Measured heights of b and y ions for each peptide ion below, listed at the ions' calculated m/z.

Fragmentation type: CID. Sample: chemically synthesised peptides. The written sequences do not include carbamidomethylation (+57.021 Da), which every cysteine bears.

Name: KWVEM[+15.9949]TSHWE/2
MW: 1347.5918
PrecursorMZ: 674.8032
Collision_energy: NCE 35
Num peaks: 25
315.182 3 b2
330.143 2 y5²⁺
334.140 7 y2
396.191 8 b6²⁺
403.661 2 y6²⁺
414.250 19 b3
439.707 4 b7²⁺
468.182 3 y7²⁺
471.199 14 y3
508.237 13 b8²⁺
517.716 3 y8²⁺
543.293 17 b4
558.231 8 y4
601.277 100 b9²⁺
610.756 20 y9²⁺
659.278 16 y5
690.328 2 b5
791.376 5 b6
806.314 8 y6
878.408 4 b7
935.356 10 y7
1015.467 19 b8
1034.425 14 y8
1201.546 15 b9
1220.504 20 y9

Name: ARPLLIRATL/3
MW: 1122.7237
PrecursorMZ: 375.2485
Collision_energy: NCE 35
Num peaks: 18
132.102 10 y1
219.645 3 b4²⁺
233.150 3 y2
276.187 60 b5²⁺
287.190 28 y5²⁺
304.187 3 y3
325.198 6 b3
332.729 24 b6²⁺
343.732 8 y6²⁺
410.779 17 b7²⁺
438.282 26 b4
446.298 13 b8²⁺
448.800 2 y8²⁺
460.288 27 y4
496.822 100 b9²⁺
551.366 28 b5
573.372 48 y5
686.456 2 y6

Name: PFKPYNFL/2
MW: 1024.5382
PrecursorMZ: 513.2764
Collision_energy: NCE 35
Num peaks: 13
245.128 26 b2
279.170 23 y2
373.223 17 b3
374.195 5 b6²⁺
393.213 3 y3
447.729 100 b7²⁺
470.276 3 b4
633.340 11 b5
653.329 39 y5
747.382 30 b6
781.424 58 y6
894.451 11 b7
928.493 26 y7

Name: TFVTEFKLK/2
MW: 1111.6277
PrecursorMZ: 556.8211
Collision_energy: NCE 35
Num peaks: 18
249.123 39 b2
260.197 4 y2
348.192 10 b3
383.229 2 y6²⁺
388.292 3 y3
427.226 2 b7²⁺
432.763 31 y7²⁺
449.239 4 b4
483.768 1 b8²⁺
506.297 10 y8²⁺
535.360 21 y4
578.282 2 b5
664.403 19 y5
725.350 2 b6
765.451 76 y6
853.445 4 b7
864.519 100 y7
966.529 13 b8